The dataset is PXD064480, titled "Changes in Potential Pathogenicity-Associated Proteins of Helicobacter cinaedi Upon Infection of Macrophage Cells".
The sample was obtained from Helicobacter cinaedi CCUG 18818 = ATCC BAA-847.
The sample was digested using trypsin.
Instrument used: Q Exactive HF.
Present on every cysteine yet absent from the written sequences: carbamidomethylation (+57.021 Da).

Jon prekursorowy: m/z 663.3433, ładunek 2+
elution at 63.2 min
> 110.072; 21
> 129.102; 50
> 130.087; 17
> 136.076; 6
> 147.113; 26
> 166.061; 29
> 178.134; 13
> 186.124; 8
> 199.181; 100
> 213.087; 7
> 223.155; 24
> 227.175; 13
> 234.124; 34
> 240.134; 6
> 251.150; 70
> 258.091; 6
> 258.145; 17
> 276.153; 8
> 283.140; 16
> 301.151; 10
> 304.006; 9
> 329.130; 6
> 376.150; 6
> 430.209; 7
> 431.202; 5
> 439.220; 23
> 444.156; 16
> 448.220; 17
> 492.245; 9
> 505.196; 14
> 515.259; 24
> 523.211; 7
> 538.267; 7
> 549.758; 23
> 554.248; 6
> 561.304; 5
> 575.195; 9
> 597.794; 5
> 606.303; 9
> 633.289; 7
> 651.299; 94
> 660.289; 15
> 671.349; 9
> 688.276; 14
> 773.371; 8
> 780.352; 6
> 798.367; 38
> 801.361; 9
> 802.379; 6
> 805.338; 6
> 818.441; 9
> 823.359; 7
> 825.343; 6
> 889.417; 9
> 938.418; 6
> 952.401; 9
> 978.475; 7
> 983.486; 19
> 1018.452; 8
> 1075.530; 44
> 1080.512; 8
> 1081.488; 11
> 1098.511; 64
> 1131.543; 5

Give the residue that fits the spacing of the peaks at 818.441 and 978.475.
The gap comes to 160.034. The residue that fits is cysteine (C) with carbamidomethylation, residue mass 160.031.

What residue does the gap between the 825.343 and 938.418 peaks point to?
Here the gap is 113.075, a match for leucine or isoleucine (L/I) with its residue mass of 113.084.

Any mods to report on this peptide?
No, none.

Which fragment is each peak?
  110.072 Imm-H
  129.102 y(1)-H2O
  130.087 y(1)-NH3
  147.113 y(1)
  223.155 a(2)
  251.150 b(2)
  258.145 y(2)-NH3
  329.130 PCA internal
  444.156 PCAD internal
  538.267 y(9)^2
  575.195 PCADM internal
  597.794 y(10)-H2O^2
  688.276 PCADML internal
  818.441 y(7)
  825.343 b(7)
  938.418 b(8)
  978.475 y(8)
  1075.530 y(9)

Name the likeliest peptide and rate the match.
LHPCADMLLQK 90%
Probable second peptide in the scan: ISQASEDKLESMGVPQDR/3 at m/z 663.99, with y(4) 515.259, y(6) 671.349, y(8) 889.417, y(10) 1131.543